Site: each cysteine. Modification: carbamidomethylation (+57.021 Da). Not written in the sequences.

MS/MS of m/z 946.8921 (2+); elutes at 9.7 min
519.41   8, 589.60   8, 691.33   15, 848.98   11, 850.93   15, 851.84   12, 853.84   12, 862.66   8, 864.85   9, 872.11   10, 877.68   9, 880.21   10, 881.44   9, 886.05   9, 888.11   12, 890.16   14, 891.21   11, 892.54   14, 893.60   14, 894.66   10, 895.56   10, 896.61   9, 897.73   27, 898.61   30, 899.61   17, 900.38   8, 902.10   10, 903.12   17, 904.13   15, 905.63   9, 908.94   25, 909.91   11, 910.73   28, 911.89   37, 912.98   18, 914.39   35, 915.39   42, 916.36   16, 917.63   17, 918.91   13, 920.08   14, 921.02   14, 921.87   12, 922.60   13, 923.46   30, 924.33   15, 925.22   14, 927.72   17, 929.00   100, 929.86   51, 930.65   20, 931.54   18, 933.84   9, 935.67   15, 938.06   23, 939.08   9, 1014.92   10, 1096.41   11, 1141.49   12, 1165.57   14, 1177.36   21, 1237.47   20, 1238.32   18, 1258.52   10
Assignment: EKADGGEEAAEDGDGDATR (confidence 60%)
Precursor neutral mass: 1891.770 Da
Peak labels:
y5	519.41
y7	691.33
parent-H2O^2	938.06

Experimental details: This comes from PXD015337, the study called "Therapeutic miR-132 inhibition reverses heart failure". Material from Rattus norvegicus was analysed. Conditions of this sample: material: neonatal rat cardiomyocytes, membrane protein fraction. Protein cleavage by trypsin. Run on Orbitrap Fusion Lumos. Fragment masses are of low resolution, good to about 0.5 m/z.